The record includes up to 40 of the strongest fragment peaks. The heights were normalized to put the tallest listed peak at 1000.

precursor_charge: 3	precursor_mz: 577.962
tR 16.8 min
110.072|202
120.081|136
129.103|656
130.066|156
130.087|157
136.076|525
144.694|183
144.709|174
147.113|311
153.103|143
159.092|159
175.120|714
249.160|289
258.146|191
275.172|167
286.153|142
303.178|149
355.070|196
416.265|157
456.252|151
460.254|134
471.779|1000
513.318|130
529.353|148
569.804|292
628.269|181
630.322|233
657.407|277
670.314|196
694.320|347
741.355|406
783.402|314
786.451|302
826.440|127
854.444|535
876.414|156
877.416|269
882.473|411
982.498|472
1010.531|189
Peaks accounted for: [(147.113, "y1 +K"), (275.172, "y3 +AG"), (460.254, "y5 +AN"), (694.320, "y7 +SM(+15.99)"), (129.103, "y1-H2O"), (130.087, "y1-NH3"), (258.146, "y3-NH3"), (630.322, "y7-CH4SO"), (110.072, "imm. H"), (136.076, "imm. Y"), (159.092, "imm. W")]
Interpretation: LKHYGPGWVSM(+15.99)ANAGK, fairly high, 90%
Chemical formula: C78H118N22O21S; Calculated mass: 1730.8563 Da; Matched intensity: 28%; Bonds covered: 4 of 15; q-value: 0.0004; Protein: Peptidyl-prolyl cis-trans isomerase B (PPIB, P23284); Location: 130-145; Order taken from the database: L1-V9, S10-M11, A12-N13, A14-G15

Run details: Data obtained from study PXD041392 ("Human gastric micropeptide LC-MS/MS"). The sample was obtained from Homo sapiens. Proteins were digested with trypsin. Data were collected with HCD fragmentation on Orbitrap Fusion Lumos.